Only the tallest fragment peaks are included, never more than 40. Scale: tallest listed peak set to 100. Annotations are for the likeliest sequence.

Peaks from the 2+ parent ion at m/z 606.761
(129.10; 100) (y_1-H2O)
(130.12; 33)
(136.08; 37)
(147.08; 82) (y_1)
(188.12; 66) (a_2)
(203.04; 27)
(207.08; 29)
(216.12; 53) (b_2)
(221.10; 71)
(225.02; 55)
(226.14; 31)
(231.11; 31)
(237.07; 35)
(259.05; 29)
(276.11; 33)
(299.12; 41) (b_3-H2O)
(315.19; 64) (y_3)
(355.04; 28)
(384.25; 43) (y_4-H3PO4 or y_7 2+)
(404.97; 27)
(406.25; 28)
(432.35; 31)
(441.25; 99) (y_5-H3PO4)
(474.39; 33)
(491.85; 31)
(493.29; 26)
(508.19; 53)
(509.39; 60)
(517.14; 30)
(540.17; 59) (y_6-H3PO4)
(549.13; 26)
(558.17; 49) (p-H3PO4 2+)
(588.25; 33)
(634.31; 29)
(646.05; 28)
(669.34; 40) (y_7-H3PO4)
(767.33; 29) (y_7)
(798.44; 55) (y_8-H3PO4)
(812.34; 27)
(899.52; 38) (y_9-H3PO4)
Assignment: NTTEEVGS[Phospho]PAK, probability 0.99
Formula: C46H78N13O23P | Monoisotopic mass: 1211.5071 Da | Protein match: Terminal uridylyltransferase 7 (Tut7, Q5BLK4) | Position in protein: 698-708 | Taxon: Mus musculus | Order taken from the database: N1-T2, T3-E4, E5-S8, P9-A10

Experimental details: The specimen is from Mus musculus. The instrument in this experiment was Orbitrap Fusion Lumos. Fragment tolerance: 0.5 m/z.